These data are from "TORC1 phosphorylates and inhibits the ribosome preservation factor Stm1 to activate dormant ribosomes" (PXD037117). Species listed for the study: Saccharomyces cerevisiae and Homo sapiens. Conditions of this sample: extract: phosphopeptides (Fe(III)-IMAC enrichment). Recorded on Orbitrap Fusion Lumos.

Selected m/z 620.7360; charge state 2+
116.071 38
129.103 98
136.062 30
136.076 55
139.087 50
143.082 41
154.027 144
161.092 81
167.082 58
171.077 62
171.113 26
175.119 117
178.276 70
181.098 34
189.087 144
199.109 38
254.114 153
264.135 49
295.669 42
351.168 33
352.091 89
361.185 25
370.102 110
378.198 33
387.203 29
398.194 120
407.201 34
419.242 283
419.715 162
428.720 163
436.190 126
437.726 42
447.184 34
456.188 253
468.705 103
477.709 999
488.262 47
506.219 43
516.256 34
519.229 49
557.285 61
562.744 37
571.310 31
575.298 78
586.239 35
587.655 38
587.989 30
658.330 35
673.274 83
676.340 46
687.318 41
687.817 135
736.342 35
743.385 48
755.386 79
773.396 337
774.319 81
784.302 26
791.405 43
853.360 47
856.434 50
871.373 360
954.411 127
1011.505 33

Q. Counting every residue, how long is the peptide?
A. 10 amino acid residues.

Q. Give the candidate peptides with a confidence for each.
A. STT[Phospho]PTSS[Phospho]PFR
ID confidence: 95%

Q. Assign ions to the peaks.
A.
  161.09 a2
  171.08 b2-H2O
  171.11 int. PT-CO
  175.12 y1
  181.10 int. PT-H2O
  189.09 b2
  199.11 int. PT
  352.09 b3-H2O
  370.10 b3
  387.20 y7-H3PO4++
  419.24 y3
  436.19 y7++
  477.71 y8-H3PO4++
  488.26 y4-H3PO4
  575.30 y5-H3PO4
  586.24 y4
  673.27 y5
  676.34 y6-H3PO4
  773.40 y7-H3PO4
  774.32 y6
  853.36 y7-H2O
  871.37 y7
  954.41 y8-H3PO4

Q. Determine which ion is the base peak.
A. For m/z 477.709, the assignment is y8-H3PO4++: the last 8 residues (TPTSSPFR), charge 2+ after loss of phosphoric acid.